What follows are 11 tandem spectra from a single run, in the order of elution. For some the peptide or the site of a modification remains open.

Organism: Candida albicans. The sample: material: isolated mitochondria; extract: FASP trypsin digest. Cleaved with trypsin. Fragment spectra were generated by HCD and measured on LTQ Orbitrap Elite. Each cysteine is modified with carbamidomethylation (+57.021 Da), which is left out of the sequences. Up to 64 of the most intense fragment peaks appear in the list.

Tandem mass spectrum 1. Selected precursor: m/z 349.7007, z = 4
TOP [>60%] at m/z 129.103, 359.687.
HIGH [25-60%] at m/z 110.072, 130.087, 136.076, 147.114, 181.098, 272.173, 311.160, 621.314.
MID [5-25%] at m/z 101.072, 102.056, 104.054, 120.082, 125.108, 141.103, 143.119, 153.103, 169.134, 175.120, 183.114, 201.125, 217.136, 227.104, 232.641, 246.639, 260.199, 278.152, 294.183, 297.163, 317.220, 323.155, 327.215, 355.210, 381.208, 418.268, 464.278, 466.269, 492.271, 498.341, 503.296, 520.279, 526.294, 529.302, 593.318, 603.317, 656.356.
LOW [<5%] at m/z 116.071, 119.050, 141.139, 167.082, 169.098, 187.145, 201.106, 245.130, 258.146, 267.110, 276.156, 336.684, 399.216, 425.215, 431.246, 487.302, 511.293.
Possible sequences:
- VEVQGVKPQHFK - 90%
Interpreted peaks:
101.072 Imm-Q
102.056 Imm-E
110.072 Imm-H
120.082 Imm-F
129.103 y1-H2O
130.087 y1-NH3
147.114 y1
201.125 a2
294.183 y2
431.246 y3
526.294 y9-NH3++
656.356 y5

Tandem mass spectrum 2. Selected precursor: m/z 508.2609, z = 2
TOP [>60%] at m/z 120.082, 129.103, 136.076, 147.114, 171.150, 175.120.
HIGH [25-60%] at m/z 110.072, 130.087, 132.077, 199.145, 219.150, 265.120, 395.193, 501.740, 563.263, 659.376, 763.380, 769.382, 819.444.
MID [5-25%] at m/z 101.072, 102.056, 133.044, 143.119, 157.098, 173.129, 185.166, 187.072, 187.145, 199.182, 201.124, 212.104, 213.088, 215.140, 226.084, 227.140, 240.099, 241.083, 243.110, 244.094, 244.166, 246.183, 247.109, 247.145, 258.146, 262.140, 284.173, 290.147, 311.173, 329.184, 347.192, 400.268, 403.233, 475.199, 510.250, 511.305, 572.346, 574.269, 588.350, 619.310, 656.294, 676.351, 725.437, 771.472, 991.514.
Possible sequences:
- FVLCSPHR - 80%
Interpreted peaks:
110.072 Imm-H
120.082 Imm-F
133.044 Imm-C(cam)
175.120 y1
219.150 a2
247.145 b2
656.294 y5
769.382 y6

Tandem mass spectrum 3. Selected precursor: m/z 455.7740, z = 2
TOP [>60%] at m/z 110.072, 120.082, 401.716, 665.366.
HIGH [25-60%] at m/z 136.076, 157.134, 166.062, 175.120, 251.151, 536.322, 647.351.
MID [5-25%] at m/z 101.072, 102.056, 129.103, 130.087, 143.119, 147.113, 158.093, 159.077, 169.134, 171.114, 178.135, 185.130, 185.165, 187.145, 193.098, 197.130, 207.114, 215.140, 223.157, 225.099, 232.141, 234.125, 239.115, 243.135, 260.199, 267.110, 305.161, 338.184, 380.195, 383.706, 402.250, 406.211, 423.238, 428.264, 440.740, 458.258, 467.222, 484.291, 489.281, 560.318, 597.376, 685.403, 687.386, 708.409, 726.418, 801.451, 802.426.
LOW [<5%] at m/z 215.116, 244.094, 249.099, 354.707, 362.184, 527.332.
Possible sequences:
- ALELSHLK - 99%
Interpreted peaks:
102.056 Imm-E
110.072 Imm-H
129.103 y1-H2O
130.087 y1-NH3
147.113 y1
157.134 a2
185.130 b2
260.199 y2
338.184 int. LSH
354.707 y6-H2O++
484.291 y4
597.376 y5
708.409 y6-H2O
726.418 y6

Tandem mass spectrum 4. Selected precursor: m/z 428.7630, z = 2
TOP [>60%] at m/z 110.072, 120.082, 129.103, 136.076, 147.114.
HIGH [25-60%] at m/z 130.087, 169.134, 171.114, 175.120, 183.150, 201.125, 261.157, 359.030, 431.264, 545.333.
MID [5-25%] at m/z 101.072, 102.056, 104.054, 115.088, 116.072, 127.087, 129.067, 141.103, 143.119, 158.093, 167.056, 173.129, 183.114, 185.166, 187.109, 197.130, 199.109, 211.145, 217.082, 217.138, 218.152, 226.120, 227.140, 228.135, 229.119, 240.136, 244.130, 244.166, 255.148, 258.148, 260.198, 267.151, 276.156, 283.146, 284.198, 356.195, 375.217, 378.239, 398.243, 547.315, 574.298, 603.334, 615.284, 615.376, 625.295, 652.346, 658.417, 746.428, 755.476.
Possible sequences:
- TPIGLVEK - 99%
Interpreted peaks:
102.056 Imm-E
129.103 y1-H2O
130.087 y1-NH3
147.114 y1
171.114 a2
199.109 b2
258.148 y2-H2O
276.156 y2
284.198 a3
378.239 y7++
545.333 y5
658.417 y6
755.476 y7

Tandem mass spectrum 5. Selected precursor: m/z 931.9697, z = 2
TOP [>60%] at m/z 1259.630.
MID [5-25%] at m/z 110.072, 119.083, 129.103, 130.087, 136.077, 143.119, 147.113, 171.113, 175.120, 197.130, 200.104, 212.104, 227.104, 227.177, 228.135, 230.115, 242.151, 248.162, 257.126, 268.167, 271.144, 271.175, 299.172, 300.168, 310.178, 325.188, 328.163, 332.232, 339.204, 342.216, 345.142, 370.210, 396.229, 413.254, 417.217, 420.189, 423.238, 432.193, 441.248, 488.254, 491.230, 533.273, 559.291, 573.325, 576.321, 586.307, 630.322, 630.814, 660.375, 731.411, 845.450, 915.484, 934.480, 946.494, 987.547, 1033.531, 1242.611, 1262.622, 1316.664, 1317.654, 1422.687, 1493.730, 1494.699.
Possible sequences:
- GIGAAAYPESTNAGNTGLAK - 99%
Interpreted peaks:
129.103 y1-H2O
130.087 y1-NH3
136.077 Imm-Y
143.119 a2
147.113 y1
171.113 b2
200.104 int. GAA
227.104 int. PE
228.135 b3
242.151 int. IGA
299.172 b4
342.216 a5
370.210 b5
413.254 a6
423.238 b6-H2O
441.248 b6
586.307 b7-H2O
630.322 y13++
660.375 y7
731.411 y8
845.450 y9
946.494 y10
1033.531 y11
1242.611 y13-NH3
1259.630 y13
1422.687 y14
1493.730 y15

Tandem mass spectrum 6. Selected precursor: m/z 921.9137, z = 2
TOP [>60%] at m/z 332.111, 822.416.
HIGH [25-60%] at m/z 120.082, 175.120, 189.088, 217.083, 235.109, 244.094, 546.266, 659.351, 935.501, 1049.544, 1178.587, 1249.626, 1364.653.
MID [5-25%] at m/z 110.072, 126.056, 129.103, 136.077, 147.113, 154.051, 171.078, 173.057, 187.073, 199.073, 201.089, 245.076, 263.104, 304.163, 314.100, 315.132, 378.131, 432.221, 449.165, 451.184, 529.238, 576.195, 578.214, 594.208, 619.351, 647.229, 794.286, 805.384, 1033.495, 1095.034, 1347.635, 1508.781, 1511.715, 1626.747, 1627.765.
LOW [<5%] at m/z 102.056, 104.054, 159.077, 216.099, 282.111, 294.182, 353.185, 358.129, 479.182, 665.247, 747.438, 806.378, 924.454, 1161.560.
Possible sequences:
- SEDFDAENIYLNQER - 99%
Interpreted peaks:
102.056 Imm-E
120.082 Imm-F
136.077 Imm-Y
159.077 int. DA-CO
175.120 y1
187.073 int. DA
189.088 a2
199.073 b2-H2O
201.089 int. AE
216.099 int. EN-CO
217.083 b2
235.109 int. DF-CO
244.094 int. EN
245.076 int. ED
263.104 int. DF
304.163 y2
314.100 b3-H2O
315.132 int. AEN
332.111 b3
378.131 int. DFD
432.221 y3
451.184 a4
479.182 b4
529.238 y4-NH3
546.266 y4
576.195 b5-H2O
594.208 b5
647.229 b6-H2O
659.351 y5
665.247 b6
794.286 b7
805.384 y6-NH3
822.416 y6
935.501 y7
1049.544 y8
1161.560 y9-NH3
1178.587 y9
1249.626 y10
1347.635 y11-NH3
1364.653 y11
1511.715 y12
1626.747 y13

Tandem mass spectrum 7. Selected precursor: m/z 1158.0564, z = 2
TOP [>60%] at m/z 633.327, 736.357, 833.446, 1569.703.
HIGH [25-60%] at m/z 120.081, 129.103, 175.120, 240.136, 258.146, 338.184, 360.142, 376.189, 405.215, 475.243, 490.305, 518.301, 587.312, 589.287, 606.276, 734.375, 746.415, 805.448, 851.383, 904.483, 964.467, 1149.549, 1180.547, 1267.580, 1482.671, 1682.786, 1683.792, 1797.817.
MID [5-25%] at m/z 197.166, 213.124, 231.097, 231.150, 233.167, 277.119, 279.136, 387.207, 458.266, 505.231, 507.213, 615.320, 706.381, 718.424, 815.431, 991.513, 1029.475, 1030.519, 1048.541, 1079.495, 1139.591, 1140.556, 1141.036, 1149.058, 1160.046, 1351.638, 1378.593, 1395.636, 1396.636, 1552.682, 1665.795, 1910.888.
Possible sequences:
- KEFIDLSSQSTDIDFNHYR - 99%
Interpreted peaks:
120.081 Imm-F
175.120 y1
240.136 b2-H2O
258.146 b2
277.119 int. EF
338.184 y2
376.189 int. FID
387.207 b3-H2O
405.215 b3
475.243 y3
490.305 a4
505.231 int. EFID
518.301 b4
589.287 y4
615.320 b5-H2O
633.327 b5
736.357 y5
746.415 b6
805.448 a7
815.431 b7-H2O
833.446 b7
851.383 y6
964.467 y7
1030.519 b9-H2O
1048.541 b9
1079.495 y8
1149.058 parent-H2O++
1149.549 parent-NH3++
1180.547 y9
1267.580 y10
1351.638 b12
1395.636 y11
1396.636 y11 iso1
1482.671 y12
1552.682 y13-NH3
1569.703 y13
1682.786 y14
1683.792 y14 iso1
1797.817 y15
1910.888 y16

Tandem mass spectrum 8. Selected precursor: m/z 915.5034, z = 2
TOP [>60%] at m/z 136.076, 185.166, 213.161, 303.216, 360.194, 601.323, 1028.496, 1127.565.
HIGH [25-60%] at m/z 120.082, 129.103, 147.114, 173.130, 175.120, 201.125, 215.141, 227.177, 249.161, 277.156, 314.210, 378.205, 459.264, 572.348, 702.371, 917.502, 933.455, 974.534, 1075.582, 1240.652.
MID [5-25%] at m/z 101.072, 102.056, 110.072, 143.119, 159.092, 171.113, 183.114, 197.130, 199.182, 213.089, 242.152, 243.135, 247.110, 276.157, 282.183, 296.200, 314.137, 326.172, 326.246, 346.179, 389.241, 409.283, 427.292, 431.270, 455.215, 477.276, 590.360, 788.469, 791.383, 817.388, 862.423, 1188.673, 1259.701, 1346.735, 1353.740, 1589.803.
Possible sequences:
- LYTVLLVNPDTPDLEK - 99%
Interpreted peaks:
102.056 Imm-E
129.103 y1-H2O
136.076 Imm-Y
147.114 y1
249.161 a2
276.157 y2
277.156 b2
296.200 int. TVL-H2O
314.137 int. PDT
314.210 int. TVL
326.172 int. PDL
326.246 int. VLL
360.194 b3-H2O
378.205 b3
389.241 y3
427.292 int. TVLL
455.215 int. PDLE
459.264 b4-H2O
477.276 b4
572.348 b5-H2O
590.360 b5
601.323 y5
702.371 y6
1028.496 y9
1127.565 y10
1240.652 y11
1353.740 y12
Probably mixed in: IVSEDCLLQVDQSAITGESLAVDKR/3 at m/z 916.14, with y1 175.120, b2 213.161, y2 303.216, y7 788.469, y9 974.534, y10 1075.582, y11 1188.673, y12 1259.701, y13 1346.735

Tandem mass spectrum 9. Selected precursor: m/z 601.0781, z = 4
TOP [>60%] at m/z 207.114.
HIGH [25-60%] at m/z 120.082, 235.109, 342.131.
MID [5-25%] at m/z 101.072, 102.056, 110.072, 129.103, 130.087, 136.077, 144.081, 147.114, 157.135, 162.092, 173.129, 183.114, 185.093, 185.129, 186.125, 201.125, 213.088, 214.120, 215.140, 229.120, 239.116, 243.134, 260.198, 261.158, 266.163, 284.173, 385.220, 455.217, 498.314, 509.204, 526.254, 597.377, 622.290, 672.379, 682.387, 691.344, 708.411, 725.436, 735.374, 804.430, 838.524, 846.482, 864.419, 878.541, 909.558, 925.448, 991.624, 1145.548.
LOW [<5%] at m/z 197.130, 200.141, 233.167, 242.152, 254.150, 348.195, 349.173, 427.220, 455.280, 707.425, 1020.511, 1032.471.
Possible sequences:
- SFLGDKYNIPDEIALQVITHK - 99%
Interpreted peaks:
101.072 Imm-Q
102.056 Imm-E
110.072 Imm-H
120.082 Imm-F
129.103 y1-H2O
130.087 y1-NH3
136.077 Imm-Y
147.114 y1
157.135 int. IA-CO
185.093 int. PD-CO
185.129 int. IA
197.130 int. IT-H2O
207.114 a2
213.088 int. PD
215.140 int. IT
235.109 b2
239.116 int. TH
242.152 int. LQ
243.134 int. EI
266.163 y2-H2O
284.173 y2
342.131 int. PDE
348.195 b3
385.220 y3
455.217 int. IPDE
455.280 y8++
526.254 int. PDEIA
597.377 y5
682.387 y12++
707.425 y6-H2O
708.411 y6-NH3
725.436 y6
838.524 y7
909.558 y8
925.448 b8

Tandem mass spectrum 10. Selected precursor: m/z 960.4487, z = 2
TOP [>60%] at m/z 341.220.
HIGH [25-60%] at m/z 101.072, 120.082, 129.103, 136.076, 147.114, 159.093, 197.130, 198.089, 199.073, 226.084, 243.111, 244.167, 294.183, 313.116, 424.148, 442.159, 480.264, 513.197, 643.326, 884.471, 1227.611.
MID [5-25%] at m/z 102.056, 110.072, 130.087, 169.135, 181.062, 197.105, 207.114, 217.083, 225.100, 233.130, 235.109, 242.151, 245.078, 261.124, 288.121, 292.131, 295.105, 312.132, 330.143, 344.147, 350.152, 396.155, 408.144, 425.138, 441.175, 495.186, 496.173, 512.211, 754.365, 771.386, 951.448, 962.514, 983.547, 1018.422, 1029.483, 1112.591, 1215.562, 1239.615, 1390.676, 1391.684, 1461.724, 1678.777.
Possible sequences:
- QNSEAYDEVLQYWFK - 99%
Interpreted peaks:
101.072 a1
102.056 Imm-E
120.082 Imm-F
129.103 y1-H2O
130.087 y1-NH3
136.076 Imm-Y
147.114 y1
159.093 Imm-W
199.073 int. SE-H2O
207.114 int. AY-CO
217.083 int. SE
225.100 b2-H2O
226.084 b2-NH3
235.109 int. AY
242.151 int. LQ
243.111 b2
245.078 int. DE
288.121 int. SEA
292.131 int. QY
294.183 y2
312.132 b3-H2O
313.116 b3-NH3
330.143 b3
341.220 int. VLQ
344.147 int. DEV
350.152 int. YW
408.144 int. YDE
441.175 b4-H2O
442.159 b4-NH3
480.264 y3
512.211 b5-H2O
513.197 b5-NH3
643.326 y4
754.365 y5-NH3
771.386 y5
884.471 y6
951.448 parent-H2O++
983.547 y7
1018.422 b9-H2O
1112.591 y8
1227.611 y9
1390.676 y10
1391.684 y10 iso1
1461.724 y11

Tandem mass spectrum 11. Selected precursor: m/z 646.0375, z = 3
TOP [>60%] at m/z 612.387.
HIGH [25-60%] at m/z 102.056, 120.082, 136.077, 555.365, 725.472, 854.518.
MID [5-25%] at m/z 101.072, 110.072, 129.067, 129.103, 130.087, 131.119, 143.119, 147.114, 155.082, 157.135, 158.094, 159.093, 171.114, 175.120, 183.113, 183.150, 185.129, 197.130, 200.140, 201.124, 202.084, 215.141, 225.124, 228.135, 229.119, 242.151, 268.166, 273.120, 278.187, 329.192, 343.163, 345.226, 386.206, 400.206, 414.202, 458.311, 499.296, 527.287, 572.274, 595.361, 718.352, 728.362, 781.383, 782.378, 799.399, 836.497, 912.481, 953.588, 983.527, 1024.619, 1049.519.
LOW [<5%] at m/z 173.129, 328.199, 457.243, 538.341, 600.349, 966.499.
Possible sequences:
- AGVDALSNALAVELGPLGIR - 99%
Interpreted peaks:
101.072 a2
102.056 Imm-E
129.067 b2
143.119 int. AV-CO
155.082 int. GP
157.135 int. AL-CO
158.094 y1-NH3
171.114 int. AV
173.129 int. LS-CO
175.120 y1
183.113 int. LS-H2O
185.129 int. AL
200.140 a3
201.124 int. LS
202.084 int. SN
228.135 b3
229.119 int. VE
268.166 int. LGP
273.120 int. SNA
278.187 y5++
328.199 y3-NH3
343.163 b4
345.226 y3
386.206 a5
414.202 b5
458.311 y4
527.287 b6
538.341 y5-NH3
555.365 y5
595.361 y6-NH3
612.387 y6
725.472 y7
728.362 b8
781.383 b9-H2O
782.378 b9-NH3
799.399 b9
836.497 y8-H2O
854.518 y8
912.481 b10
953.588 y9
966.499 b11-NH3
983.527 b11
1024.619 y10